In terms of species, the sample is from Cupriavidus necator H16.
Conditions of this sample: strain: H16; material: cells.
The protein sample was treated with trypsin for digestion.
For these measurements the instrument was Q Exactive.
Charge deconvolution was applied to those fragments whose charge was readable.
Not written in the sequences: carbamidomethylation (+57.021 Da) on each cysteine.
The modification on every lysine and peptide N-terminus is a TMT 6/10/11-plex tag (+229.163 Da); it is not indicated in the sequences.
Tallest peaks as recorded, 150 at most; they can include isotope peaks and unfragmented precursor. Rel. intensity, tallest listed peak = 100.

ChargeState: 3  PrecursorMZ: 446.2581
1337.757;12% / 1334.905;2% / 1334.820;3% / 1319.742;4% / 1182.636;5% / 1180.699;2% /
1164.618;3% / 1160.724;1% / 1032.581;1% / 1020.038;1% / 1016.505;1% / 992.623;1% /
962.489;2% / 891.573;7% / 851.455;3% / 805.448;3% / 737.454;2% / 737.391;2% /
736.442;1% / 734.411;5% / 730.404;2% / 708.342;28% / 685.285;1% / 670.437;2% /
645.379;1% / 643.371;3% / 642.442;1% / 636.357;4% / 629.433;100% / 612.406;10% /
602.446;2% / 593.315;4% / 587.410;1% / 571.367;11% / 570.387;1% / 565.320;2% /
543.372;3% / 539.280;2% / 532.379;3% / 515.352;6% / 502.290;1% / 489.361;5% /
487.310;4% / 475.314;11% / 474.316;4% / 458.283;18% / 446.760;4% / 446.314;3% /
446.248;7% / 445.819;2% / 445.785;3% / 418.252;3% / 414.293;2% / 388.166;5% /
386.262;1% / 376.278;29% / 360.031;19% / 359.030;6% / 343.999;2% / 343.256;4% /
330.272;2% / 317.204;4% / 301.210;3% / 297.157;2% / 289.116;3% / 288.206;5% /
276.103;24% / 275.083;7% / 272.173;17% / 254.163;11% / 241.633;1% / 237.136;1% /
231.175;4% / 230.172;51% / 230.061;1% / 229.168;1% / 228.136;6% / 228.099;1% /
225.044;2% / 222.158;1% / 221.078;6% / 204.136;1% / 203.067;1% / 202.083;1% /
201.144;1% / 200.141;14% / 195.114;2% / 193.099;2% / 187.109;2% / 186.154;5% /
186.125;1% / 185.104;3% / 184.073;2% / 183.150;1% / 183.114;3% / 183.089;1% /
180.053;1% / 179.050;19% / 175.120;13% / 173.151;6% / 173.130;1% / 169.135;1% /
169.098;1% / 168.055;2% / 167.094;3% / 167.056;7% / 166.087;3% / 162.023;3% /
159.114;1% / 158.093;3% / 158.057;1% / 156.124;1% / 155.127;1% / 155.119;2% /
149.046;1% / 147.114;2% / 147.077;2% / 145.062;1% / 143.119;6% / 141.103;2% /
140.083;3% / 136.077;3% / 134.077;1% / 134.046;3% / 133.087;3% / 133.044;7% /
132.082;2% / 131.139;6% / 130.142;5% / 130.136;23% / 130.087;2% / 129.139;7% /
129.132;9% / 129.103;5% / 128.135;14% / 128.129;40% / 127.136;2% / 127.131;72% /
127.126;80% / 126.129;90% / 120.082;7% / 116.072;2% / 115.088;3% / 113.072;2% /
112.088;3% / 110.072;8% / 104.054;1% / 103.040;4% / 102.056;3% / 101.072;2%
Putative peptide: SEFDPRK, 95%
PTMs: only the fixed ones
Explained intensity: 56%
Cleavages seen: 5 of 6
Identified fragments: y3 at 629.433, reporter at 126.129, reporter at 127.126, reporter at 127.131, cleaved tag at 230.172, reporter at 128.129, y1 at 376.278, b4 at 708.342, reporter at 130.136, reporter at 128.135, y3-NH3 at 612.406, reporter at 129.132, immonium F at 120.082, reporter at 129.139, reporter at 131.139, y2-NH3 at 515.352, reporter at 130.142, b3 at 593.315, b1 at 317.204, cleaved tag 13C at 231.175, a2 at 418.252, immonium R-NH3 at 112.088, y2 at 532.379, immonium E at 102.056, a3 at 565.320, reporter at 127.136